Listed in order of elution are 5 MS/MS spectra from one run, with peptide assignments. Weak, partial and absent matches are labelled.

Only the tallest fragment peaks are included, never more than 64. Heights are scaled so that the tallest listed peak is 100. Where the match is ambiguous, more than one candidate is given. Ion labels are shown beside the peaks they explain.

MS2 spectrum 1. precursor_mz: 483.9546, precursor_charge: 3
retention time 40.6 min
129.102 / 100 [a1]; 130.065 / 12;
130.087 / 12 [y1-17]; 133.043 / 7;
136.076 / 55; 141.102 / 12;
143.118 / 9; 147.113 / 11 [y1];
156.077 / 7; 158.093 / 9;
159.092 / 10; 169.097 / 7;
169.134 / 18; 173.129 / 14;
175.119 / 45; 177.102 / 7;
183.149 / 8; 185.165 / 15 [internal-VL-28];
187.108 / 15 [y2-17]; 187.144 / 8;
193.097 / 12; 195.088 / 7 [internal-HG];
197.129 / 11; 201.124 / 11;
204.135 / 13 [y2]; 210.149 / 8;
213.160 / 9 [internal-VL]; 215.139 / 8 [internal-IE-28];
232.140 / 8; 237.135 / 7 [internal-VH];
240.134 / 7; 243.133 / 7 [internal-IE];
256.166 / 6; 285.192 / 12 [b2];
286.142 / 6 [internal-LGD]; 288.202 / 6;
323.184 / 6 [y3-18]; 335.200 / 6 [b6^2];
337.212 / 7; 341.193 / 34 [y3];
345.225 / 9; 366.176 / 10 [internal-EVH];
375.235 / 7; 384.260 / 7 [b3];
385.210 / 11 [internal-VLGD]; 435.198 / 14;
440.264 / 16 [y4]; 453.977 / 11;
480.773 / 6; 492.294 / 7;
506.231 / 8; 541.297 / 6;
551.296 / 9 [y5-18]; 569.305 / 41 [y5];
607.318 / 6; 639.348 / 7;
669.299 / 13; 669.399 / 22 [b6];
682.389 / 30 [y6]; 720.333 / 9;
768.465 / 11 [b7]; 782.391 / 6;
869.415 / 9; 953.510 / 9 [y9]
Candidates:
#1 (+57.02)-VKVLGDVIEVHGK	about even
#2 VK(+57.02)VLGDVIEVHGK	less likely
The site of the modification is ambiguous.

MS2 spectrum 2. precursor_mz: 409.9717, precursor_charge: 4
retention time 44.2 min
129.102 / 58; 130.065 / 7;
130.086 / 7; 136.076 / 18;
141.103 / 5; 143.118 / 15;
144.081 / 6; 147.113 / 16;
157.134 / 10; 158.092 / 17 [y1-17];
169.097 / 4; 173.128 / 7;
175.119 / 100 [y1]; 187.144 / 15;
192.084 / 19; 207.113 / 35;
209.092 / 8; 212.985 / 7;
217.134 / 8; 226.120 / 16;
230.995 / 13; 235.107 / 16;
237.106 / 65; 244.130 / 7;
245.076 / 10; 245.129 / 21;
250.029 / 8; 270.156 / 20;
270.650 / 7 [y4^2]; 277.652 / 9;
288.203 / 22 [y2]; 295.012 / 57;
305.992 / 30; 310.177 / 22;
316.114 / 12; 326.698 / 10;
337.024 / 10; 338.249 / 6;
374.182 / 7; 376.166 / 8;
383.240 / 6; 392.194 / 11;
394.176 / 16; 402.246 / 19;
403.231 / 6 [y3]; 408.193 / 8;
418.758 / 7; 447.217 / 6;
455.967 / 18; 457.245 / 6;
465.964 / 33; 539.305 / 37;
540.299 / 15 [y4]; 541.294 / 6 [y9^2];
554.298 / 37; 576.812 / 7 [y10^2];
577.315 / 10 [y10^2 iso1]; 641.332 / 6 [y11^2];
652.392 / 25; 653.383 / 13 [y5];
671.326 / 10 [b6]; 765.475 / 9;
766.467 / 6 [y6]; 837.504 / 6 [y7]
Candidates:
#1 LNKEADEALLHN(+0.98)LR	more likely than not

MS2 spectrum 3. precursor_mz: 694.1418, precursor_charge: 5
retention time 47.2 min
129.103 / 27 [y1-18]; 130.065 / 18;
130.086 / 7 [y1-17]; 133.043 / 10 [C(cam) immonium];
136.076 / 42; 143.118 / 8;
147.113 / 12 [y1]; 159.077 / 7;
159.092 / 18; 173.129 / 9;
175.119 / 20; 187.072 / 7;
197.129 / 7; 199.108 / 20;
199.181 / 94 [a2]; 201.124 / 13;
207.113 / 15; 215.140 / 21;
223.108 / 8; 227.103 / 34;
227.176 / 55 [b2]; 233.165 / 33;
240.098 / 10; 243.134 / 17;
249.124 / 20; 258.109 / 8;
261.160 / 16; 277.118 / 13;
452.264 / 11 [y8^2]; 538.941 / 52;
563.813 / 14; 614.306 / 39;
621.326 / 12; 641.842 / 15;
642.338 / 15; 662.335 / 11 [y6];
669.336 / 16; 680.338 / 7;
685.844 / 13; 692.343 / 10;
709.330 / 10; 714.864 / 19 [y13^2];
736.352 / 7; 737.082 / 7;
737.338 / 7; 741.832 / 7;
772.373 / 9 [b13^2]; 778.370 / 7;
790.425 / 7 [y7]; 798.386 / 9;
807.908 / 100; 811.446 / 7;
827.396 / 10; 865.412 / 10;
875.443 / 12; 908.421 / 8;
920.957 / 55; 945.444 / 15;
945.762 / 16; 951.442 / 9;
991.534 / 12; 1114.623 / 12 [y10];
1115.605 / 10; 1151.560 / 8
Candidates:
#1 IIIFEQENFQGHSHELN(+0.98)GPC(+57.02)PNLKETGVEK selected as M+1	more likely than not
#2 IIIFEQEN(+0.98)FQGHSHELN(+0.98)GPC(+57.02)PNLKETGVEK	less likely
#3 IIIFEQ(+0.98)ENFQGHSHELN(+0.98)GPC(+57.02)PNLKETGVEK	less likely
#4 IIIFEQENFQ(+0.98)GHSHELN(+0.98)GPC(+57.02)PNLKETGVEK	less likely
Protein's organism: Homo sapiens

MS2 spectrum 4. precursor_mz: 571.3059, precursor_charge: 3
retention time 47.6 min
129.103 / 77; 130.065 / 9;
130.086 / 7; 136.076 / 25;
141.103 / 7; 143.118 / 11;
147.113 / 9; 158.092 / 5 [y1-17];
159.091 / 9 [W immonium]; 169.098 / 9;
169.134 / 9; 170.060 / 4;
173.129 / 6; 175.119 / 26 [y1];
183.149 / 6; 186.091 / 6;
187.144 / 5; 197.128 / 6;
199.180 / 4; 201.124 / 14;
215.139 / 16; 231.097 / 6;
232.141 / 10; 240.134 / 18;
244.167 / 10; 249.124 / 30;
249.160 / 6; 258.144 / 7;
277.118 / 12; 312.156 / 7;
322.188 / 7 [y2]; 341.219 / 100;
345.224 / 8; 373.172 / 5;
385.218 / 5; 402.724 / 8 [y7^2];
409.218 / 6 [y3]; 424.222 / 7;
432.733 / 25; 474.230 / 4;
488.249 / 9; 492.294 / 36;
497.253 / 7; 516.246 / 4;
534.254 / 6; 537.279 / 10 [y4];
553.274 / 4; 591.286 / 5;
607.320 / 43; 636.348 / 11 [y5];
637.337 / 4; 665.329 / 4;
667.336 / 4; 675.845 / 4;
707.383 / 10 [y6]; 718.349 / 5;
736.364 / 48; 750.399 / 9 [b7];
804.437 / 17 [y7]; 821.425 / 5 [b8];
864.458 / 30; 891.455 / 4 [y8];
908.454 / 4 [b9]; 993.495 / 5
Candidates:
#1 KPID(-18.01)WGAASPAVQSFR	more likely than not

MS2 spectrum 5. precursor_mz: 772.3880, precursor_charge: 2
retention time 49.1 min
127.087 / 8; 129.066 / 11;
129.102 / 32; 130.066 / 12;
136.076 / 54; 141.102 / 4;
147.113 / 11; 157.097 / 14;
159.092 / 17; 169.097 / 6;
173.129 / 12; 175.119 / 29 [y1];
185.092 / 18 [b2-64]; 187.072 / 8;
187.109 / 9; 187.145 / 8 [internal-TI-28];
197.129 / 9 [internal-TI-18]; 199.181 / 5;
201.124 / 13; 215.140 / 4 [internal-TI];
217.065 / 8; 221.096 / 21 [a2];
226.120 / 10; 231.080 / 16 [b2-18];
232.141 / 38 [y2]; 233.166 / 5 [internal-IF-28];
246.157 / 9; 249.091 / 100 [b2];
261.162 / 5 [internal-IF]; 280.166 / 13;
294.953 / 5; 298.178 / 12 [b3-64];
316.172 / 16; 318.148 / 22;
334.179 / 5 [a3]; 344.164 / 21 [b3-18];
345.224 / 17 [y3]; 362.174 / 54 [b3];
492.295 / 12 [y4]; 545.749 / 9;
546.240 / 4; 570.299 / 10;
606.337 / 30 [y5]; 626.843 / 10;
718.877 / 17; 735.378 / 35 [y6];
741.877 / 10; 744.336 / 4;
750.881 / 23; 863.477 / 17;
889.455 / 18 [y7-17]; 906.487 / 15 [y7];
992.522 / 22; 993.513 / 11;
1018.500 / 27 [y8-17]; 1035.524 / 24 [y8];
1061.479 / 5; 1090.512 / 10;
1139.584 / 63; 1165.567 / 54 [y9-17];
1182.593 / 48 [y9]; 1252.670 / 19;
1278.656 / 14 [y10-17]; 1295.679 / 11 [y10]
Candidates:
#1 M(+15.99)TIFEK(+43.01)ENFIGR	highly likely
Modified residues: oxidation on M1 and carbamylation on K6
Mass error: +7.4 ppm
Protein's organism: Homo sapiens

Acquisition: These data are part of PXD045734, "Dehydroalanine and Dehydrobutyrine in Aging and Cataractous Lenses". Organism: Homo sapiens. The study quantifies dehydroalanine and dehydrobutyrine modifications on human lens proteins as a function of donor age and age-related nuclear cataract. Lenses from donors of different age groups, with or without cataract, were dissected into regions and fractionated by solubility before label-free proteomics. Proteins were proteolysed with trypsin. Spectra from Q Exactive, fragmentation method HCD.